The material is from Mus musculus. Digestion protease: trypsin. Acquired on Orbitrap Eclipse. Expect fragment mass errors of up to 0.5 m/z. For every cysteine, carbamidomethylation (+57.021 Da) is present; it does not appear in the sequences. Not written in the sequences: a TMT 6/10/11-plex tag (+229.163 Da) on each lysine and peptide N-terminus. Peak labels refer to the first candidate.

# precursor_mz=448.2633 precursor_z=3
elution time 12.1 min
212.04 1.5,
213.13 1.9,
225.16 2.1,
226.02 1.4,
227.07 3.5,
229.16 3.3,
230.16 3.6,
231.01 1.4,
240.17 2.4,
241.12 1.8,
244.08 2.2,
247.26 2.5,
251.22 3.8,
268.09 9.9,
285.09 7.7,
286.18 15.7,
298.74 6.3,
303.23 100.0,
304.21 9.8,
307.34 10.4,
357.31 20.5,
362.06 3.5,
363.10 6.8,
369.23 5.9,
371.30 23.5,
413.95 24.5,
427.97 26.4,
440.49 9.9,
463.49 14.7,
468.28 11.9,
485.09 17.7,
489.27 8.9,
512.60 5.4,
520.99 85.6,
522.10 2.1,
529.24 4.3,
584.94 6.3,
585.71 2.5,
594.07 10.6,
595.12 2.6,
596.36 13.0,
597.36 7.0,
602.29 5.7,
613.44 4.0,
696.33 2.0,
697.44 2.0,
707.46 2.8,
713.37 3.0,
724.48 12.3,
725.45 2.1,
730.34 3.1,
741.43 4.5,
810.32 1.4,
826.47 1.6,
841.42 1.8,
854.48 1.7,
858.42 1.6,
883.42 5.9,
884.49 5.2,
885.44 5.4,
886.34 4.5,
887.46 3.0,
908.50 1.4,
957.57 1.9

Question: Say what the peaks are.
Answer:
286.18  y(2)-NH3
303.23  y(2)
307.34  b(3)++
371.30  b(4)++
427.97  b(5)++
463.49  b(6)++
468.28  b(2)-NH3
489.27  y(4)
520.99  b(7)++
584.94  b(8)++
596.36  b(3)-NH3
602.29  y(5)
613.44  b(3)
724.48  b(4)-NH3
725.45  b(4)-NH3 iso1
730.34  y(6)
741.43  b(4)
858.42  y(7)
957.57  y(8)

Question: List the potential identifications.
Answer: RVQQLADQR
ID confidence: 0.99

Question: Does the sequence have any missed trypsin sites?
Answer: 1, namely after R1.

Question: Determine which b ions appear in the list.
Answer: b3, b4, b5, b6, b7 and b8.

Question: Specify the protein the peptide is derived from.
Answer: UDP-N-acetylhexosamine pyrophosphorylase-like protein 1 (Uap1l1, Q3TW96), residues 148 to 156.

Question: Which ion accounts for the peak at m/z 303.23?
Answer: The m/z 303.23 peak is y(2), meaning the last 2 residues (QR), charge 1+.